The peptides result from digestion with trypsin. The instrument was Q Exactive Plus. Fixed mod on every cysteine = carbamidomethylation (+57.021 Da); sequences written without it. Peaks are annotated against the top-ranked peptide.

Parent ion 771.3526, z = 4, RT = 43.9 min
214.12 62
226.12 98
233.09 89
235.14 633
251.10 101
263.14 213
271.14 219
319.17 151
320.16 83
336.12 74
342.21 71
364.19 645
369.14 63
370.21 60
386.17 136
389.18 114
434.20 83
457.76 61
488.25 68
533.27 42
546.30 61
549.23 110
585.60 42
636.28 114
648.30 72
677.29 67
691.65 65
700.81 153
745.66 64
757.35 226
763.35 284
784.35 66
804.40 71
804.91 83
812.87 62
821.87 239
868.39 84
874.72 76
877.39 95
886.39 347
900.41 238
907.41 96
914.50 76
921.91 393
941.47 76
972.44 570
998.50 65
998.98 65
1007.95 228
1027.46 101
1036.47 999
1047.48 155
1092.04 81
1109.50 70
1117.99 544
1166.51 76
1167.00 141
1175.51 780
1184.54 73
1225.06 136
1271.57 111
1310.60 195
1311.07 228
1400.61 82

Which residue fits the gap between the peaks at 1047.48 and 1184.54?
The gap amounts to 137.06; the matching residue is histidine (H) at residue mass 137.06.

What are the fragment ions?
| m/z | ion |
|---|---|
| 214.12 | int NV |
| 235.14 | int YV-CO |
| 263.14 | int YV |
| 271.14 | int VGN |
| 320.16 | int YVG |
| 336.12 | int DYG |
| 364.19 | b3+ |
| 370.21 | int VGNV |
| 386.17 | int GNVD |
| 434.20 | int YVGN |
| 546.30 | y5+ |
| 636.28 | y11++ |
| 700.81 | y12++ |
| 745.66 | y20+++ |
| 757.35 | y13++ |
| 763.35 | y7+ |
| 812.87 | y14-H2O++ |
| 821.87 | y14++ |
| 877.39 | y15-H2O++ |
| 886.39 | y15++ |
| 900.41 | y8+ |
| 921.91 | y16++ |
| 972.44 | y17++ |
| 1007.95 | y18++ |
| 1027.46 | y19-H2O++ |
| 1036.47 | y19++ |
| 1047.48 | y9+ |
| 1117.99 | y20++ |
| 1167.00 | y21-NH3++ |
| 1175.51 | y21++ |
| 1184.54 | y10+ |
| 1271.57 | y11+ |
| 1400.61 | y12+ |

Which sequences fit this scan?
SIYVGNVDYGATAEELESHFHGCGSINR (secure, 99%)

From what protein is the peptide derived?
RRM domain-containing protein (NEZAVI_LOCUS14569, A0A9P0HRU7), residues 95 to 122.

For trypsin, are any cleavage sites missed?
No missed cleavages.

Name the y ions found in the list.
y5, y7, y8, y9, y10, y11, y12, y13, y14, y15, y16, y17, y18, y19, y20 and y21.

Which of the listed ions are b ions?
b3.